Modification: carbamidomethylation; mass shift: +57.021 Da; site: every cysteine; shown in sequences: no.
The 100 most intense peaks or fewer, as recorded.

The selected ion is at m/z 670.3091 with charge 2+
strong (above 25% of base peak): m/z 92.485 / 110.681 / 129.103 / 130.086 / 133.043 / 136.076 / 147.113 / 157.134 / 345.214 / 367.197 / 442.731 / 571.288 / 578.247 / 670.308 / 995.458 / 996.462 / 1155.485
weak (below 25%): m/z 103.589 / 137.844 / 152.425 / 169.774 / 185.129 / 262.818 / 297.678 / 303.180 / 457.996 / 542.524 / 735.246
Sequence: ALCTGEHGFGYK
Conf.: 90%
Formula: C59H86N16O18S
Precursor mass error: +0.7 ppm
Cleavages seen: 5 of 11
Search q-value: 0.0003
Fragment annotation: 129.103 [y1-H2O] | 130.086 [y1-NH3] | 133.043 [immonium C(cam)] | 136.076 [immonium Y] | 147.113 [y1] | 157.134 [a2] | 185.129 [b2] | 367.197 [y3] | 571.288 [y5] | 578.247 [y10(2+)] | 670.308 [prec(2+)] | 995.458 [y9] | 996.462 [y9 iso1] | 1155.485 [y10]

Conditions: Derived from Dicentrarchus labrax. Experimental condition: material: liver; time: 85 days of feeding. Proteins were subjected to digestion with trypsin. Source instrument: Q Exactive.